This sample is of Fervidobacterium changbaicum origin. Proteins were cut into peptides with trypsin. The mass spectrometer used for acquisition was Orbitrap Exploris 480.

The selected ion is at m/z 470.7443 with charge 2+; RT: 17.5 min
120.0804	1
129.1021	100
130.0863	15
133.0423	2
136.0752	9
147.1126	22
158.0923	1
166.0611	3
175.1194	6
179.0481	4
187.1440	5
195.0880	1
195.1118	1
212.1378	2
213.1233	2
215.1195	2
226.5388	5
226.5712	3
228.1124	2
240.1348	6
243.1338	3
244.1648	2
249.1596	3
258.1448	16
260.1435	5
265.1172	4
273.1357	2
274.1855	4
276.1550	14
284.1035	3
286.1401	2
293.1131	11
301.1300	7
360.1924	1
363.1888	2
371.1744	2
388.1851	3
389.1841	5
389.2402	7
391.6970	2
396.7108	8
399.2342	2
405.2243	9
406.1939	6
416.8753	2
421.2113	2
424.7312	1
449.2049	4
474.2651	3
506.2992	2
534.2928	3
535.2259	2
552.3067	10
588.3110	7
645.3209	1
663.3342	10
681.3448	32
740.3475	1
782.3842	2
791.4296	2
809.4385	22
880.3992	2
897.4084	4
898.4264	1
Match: MKEYIEK
Probability correct: 0.99
PTMs: none; Calculated mass: 939.4736 Da; Bonds covered: 6 of 6; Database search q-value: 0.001; From protein: FprA family A-type flavoprotein (CBS1_09745, A0ABX5QU41); Protein positions: 57-63; Protein's organism: Fervidobacterium changbaicum; Stretches of unproven order: none
Fragment annotation:
ion	m/z
y1-H2O	129.1021
y1-NH3	130.0863
imm(Y)	136.0752
y1	147.1126
internal IE	243.1338
y2-H2O	258.1448
b2	260.1435
internal EY-CO	265.1172
y2	276.1550
internal EY	293.1131
b3-H2O	371.1744
internal EYI-H2O	388.1851
b3	389.1841
y3	389.2402
y6-NH3²⁺	396.7108
y6²⁺	405.2243
internal EYI	406.1939
internal KEY	421.2113
y4-H2O	534.2928
b4-NH3	535.2259
y4	552.3067
y5-H2O	663.3342
y5	681.3448
y6-H2O	791.4296
y6	809.4385